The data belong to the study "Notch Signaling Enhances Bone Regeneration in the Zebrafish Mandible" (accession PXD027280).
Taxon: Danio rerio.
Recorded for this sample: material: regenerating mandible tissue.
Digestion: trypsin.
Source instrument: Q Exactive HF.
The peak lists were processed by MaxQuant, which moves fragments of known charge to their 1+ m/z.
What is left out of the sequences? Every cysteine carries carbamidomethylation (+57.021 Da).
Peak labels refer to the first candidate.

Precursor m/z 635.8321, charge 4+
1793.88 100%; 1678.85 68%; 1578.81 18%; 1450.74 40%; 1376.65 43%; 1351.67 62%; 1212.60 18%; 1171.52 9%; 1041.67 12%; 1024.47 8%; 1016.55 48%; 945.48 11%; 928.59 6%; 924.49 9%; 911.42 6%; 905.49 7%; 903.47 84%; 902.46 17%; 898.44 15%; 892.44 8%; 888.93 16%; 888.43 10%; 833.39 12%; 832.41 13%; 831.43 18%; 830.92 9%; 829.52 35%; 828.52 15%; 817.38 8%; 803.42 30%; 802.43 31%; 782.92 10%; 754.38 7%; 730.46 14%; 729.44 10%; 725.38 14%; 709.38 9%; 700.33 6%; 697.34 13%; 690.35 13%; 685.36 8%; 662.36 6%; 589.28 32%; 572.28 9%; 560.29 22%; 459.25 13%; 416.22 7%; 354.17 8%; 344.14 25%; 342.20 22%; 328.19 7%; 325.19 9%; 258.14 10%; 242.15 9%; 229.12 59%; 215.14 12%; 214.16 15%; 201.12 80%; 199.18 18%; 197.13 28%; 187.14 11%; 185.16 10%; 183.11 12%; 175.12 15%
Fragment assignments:
- y1, 175.12
- a2, 214.16
- b2, 242.15
- b3-NH3, 354.17
- y3, 459.25
- y4, 560.29
- b13-H2O²⁺, 697.34
- b14-NH3²⁺, 754.38
- y6, 802.43
- y7, 903.47
- y8, 1016.55
ID: QLEVSHPGAIESYLLTIETHFR
Est. probability: 0.90
Runners-up: n/a
Molecular formula: C115H178N30O35
Precursor mass error: -3.1 ppm
Matched intensity: 20%
Bonds covered: 7 of 21
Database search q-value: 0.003
From protein: Complement C3a, tandem duplicate 6 (c3a.6, A0A0R4IMB2)
Protein positions: 1351-1372
Stretches of unproven order: Q1-L2, E3-L14, I17-E18, H20-F21